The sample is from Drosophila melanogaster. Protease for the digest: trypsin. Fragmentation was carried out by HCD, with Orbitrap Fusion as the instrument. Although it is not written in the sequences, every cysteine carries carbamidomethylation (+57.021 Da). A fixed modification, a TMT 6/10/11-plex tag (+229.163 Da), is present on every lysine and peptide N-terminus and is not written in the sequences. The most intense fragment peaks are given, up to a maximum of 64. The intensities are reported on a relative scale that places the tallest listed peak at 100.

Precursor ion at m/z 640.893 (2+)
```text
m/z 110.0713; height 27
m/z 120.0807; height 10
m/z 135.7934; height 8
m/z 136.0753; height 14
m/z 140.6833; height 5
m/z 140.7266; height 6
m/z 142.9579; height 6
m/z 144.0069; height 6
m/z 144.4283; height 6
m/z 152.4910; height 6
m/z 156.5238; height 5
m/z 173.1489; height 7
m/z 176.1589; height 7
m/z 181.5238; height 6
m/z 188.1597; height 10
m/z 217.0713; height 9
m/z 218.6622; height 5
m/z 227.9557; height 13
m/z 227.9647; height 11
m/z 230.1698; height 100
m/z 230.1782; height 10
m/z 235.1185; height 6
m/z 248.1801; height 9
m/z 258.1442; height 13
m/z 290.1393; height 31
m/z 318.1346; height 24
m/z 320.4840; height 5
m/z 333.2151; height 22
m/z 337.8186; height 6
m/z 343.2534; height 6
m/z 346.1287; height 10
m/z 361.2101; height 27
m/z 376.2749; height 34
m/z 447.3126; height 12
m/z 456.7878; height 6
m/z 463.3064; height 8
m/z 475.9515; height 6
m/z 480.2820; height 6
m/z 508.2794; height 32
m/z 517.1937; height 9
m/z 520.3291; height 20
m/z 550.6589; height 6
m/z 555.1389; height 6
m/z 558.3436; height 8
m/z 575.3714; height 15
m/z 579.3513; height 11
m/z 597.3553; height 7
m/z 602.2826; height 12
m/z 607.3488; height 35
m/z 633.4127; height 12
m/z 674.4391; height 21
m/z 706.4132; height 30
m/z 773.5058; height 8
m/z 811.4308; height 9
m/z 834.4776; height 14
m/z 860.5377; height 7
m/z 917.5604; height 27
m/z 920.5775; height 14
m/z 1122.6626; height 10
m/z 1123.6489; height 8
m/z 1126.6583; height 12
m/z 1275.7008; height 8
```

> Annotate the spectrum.
376.2749,y1 +K
447.3126,y2 +A
575.3714,y3 +Q
674.4391,y4 +V
773.5058,y5 +V
920.5775,y6 +F
361.2101,b1 +M
508.2794,b2 +F
607.3488,b3 +V
706.4132,b4 +V
834.4776,b5 +Q
558.3436,y3-NH3
333.2151,a1
480.2820,a2
579.3513,a3
120.0807,immonium F
230.1698,tag ion

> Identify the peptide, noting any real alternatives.
MFVVQAK
Conf.: 0.99

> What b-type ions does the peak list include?
b1, b2, b3, b4 and b5.

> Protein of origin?
Enhancer of mRNA-decapping protein 4 homolog (Ge-1, Q9VKK1), residues 528 to 534.